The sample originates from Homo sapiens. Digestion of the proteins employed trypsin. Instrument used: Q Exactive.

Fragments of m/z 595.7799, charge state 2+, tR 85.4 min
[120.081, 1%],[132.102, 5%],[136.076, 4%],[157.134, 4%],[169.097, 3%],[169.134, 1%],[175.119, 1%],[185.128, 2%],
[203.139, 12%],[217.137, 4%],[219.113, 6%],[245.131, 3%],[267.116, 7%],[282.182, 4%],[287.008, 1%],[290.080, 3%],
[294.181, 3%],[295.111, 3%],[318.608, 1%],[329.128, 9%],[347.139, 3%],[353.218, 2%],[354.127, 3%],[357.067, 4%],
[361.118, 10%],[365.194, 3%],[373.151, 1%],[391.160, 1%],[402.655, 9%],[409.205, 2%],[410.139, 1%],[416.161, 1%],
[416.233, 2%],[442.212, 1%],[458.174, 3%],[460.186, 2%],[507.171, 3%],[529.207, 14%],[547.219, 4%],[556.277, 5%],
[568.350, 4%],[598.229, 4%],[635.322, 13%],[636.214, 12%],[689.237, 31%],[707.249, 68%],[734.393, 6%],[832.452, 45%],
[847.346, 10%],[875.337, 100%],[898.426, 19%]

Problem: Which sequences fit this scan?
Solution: C(+57.02)SVC(+57.02)EAPAIAI
How sure: 0.99

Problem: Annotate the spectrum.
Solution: 875.34: b8 | 707.25: b6 | 689.24: b6-H2O | 203.14: y2 | 636.21: b5 | 361.12: int(C(+57.02)EA) | 847.35: a8 | 329.13: b3-H2O | 132.10: y1 | 282.18: int(PAI) | 169.10: int(AP) | 347.14: b3 | 507.17: b4 | 290.08: int(C(+57.02)E) | 458.17: int(C(+57.02)EAP) | 460.19: int(VC(+57.02)EA) | 185.13: y2-H2O | 353.22: int(APAI)

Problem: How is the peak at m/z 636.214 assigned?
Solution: Ion b5 is the peak at m/z 636.214: the first 5 residues (CSVCE), charge 1+.

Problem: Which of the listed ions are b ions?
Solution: b3, b4, b5, b6 and b8.